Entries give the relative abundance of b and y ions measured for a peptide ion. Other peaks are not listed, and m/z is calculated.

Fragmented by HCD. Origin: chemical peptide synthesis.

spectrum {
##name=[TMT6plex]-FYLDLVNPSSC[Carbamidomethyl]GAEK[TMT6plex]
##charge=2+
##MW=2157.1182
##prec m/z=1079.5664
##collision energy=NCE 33
# Product m/z|I(rel)|label
376.276|34|y1
377.239|32|b1
505.318|13|y2
532.766|3|y8++
540.302|29|b2
576.355|5|y3
633.377|13|y4
653.386|20|b3
768.413|100|b4
793.408|12|y5
880.440|16|y6
881.497|48|b5
967.472|7|y7
980.565|48|b6
1064.524|79|y8
1094.608|44|b7
1178.567|50|y9
1277.636|17|y10
1390.720|22|y11
1505.747|9|y12
1618.831|5|y13
1781.894|3|y14
}

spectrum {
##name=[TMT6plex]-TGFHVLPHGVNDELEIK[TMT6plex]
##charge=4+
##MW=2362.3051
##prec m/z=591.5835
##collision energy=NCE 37
# Product m/z|I(rel)|label
245.184|3|y2++
331.218|2|b1
336.687|47|b4++
373.548|9|b8+++
376.276|100|y1
386.221|22|b5++
388.239|4|b2
392.556|15|b9+++
425.578|3|b10+++
442.763|15|b6++
463.593|7|b11+++
489.360|73|y2
491.290|3|b7++
501.935|36|b12+++
535.308|26|b3
544.949|8|b13+++
559.819|11|b8++
588.330|15|b9++
618.402|44|y3
637.864|8|b10++
672.367|17|b4
694.885|6|b11++
731.486|9|y4
752.399|24|b12++
771.435|17|b5
816.920|23|b13++
860.529|1|y5
873.462|3|b14++
884.519|27|b6
937.984|2|b15++
1118.631|2|b8
}

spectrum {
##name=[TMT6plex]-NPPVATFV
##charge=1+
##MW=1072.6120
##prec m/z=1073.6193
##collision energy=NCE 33
# Product m/z|I(rel)|label
265.155|1|y2
344.213|72|b1
441.266|20|b2
538.319|2|b3
633.361|6|y6
637.387|25|b4
708.424|21|b5
730.413|100|y7
809.472|13|b6
956.540|7|b7
}

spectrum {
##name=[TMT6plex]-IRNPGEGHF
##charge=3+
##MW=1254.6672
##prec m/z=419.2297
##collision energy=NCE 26
# Product m/z|I(rel)|label
166.086|21|y1
250.181|5|b2++
303.145|3|y2
307.203|7|b3++
322.145|4|y6++
343.254|1|b1
360.167|3|y3
384.240|2|b5++
448.761|22|b6++
477.272|100|b7++
489.209|1|y4
499.355|2|b2
545.801|65|b8++
546.231|3|y5
613.398|1|b3
643.283|7|y6
896.515|1|b6
953.537|9|b7
}

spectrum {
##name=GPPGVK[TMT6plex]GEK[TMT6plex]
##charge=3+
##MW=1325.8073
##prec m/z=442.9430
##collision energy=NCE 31
# Product m/z|I(rel)|label
155.081|16|b2
252.134|1|b3
376.276|6|y1
408.224|2|b5
460.302|13|y4++
505.318|1|y2
509.837|5|y5++
538.347|18|y6++
562.340|8|y3
586.874|100|y7++
}

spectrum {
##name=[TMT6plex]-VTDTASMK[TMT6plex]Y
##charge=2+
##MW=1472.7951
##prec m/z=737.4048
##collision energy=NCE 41
# Product m/z|I(rel)|label
329.239|50|b1
430.286|15|b2
539.339|36|y2
545.313|100|b3
646.361|39|b4
646.868|5|b8++
670.380|20|y3
717.398|34|b5
757.412|27|y4
804.430|42|b6
828.449|17|y5
929.496|28|y6
935.471|14|b7
1044.523|10|y7
1145.571|19|y8
}

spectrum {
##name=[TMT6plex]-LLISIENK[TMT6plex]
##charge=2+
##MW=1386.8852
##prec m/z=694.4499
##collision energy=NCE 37
# Product m/z|I(rel)|label
343.254|100|b1
376.276|27|y1
456.338|96|b2
490.319|38|y2
569.422|54|b3
619.361|36|y3
656.454|37|b4
732.445|22|y4
769.539|12|b5
819.477|70|y5
898.581|21|b6
932.561|40|y6
1012.624|7|b7
1045.646|35|y7
}

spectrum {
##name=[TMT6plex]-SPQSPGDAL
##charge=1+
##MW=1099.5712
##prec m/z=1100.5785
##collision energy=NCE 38
# Product m/z|I(rel)|label
203.139|2|y2
317.202|100|b1
414.255|5|b2
472.240|56|y5
542.314|71|b3
559.272|17|y6
629.346|55|b4
783.420|4|b6
784.384|10|y8
898.447|36|b7
969.484|5|b8
}

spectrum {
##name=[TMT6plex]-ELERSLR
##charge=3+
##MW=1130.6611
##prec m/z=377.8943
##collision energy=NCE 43
# Product m/z|I(rel)|label
175.119|100|y1
266.172|11|y4++
288.203|16|y2
330.693|3|y5++
359.213|96|b1
375.235|41|y3
379.224|21|b4++
387.235|14|y6++
422.740|4|b5++
472.297|37|b2
601.339|17|b3
757.441|7|b4
}

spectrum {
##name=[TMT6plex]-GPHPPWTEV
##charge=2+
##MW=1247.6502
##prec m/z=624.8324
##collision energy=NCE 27
# Product m/z|I(rel)|label
287.192|1|b1
309.682|3|b4++
348.177|1|y3
451.248|18|b6++
501.772|14|b7++
521.303|100|b3
566.293|40|b8++
618.356|6|b4
631.309|6|y5
728.361|70|y6
901.488|2|b6
}

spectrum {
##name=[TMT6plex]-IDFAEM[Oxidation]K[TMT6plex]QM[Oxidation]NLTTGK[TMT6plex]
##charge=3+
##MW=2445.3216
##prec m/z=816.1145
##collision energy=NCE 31
# Product m/z|I(rel)|label
343.254|40|b1
433.297|20|y2
458.281|100|b2
534.345|40|y3
635.393|60|y4
719.394|20|b8++
748.477|20|y5
805.429|40|b5
862.520|20|y6
995.031|40|y13++
1052.545|20|y14++
}

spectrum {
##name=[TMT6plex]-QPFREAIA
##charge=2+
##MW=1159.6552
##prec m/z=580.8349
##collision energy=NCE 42
# Product m/z|I(rel)|label
203.139|8|y2
358.229|100|b1
379.729|16|b4++
402.224|2|y7++
444.250|21|b5++
455.282|4|b2
479.769|17|b6++
536.311|4|b7++
559.320|6|y5
602.350|18|b3
706.388|4|y6
803.441|57|y7
887.494|4|b5
958.531|3|b6
}